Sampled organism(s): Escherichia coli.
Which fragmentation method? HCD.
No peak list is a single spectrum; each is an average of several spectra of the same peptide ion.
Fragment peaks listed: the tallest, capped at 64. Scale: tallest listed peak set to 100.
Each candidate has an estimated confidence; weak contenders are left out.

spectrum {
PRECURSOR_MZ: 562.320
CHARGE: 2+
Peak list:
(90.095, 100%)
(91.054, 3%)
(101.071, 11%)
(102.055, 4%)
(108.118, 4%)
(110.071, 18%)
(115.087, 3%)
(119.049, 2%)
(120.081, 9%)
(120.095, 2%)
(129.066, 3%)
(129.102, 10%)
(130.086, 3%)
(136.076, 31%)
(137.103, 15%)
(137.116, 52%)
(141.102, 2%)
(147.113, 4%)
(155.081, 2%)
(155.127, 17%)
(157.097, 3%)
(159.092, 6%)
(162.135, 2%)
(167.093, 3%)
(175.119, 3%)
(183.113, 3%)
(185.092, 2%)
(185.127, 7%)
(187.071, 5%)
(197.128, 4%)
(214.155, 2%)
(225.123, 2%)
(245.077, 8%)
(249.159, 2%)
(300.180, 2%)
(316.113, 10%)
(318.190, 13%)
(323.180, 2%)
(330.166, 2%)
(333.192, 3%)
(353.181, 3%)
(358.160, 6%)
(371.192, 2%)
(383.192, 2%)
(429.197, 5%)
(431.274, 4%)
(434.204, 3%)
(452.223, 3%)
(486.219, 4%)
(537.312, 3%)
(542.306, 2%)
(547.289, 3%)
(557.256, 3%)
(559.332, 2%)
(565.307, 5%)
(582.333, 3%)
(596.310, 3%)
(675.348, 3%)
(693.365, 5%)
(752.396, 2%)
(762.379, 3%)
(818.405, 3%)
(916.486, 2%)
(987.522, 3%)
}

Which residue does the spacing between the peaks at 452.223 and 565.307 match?
The gap comes to 113.084. The residue that fits is leucine or isoleucine (L/I), residue mass 113.084.

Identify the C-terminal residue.
K = lysine.

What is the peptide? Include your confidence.
1. K[+8.0142]ADEIQIYK[+8.0142] [confident, 99%]

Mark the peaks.
ion	m/z
y1-H2O	137.116
Imm-Y	136.076
y1	155.127
y2	318.190
Imm-Q	101.071
int ADE	316.113
int DEI	358.160
b5	565.307
b6	693.365
int ADEI	429.197
y3	431.274
int DEIQ	486.219
Imm-E	102.055
b6-H2O	675.348
y8	987.522
b4	452.223
a5	537.312
int EIQ-H2O	353.181
y7	916.486
y4-NH3	542.306
int EIQ	371.192
b3	323.180
y4	559.332
y2-H2O	300.180

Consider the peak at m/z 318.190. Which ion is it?
Assignment for m/z 318.190: y2, i.e. the last 2 residues (YK), charge 1+.

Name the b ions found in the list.
b3, b4, b5 and b6.

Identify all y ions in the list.
y1, y2, y3, y4, y7 and y8.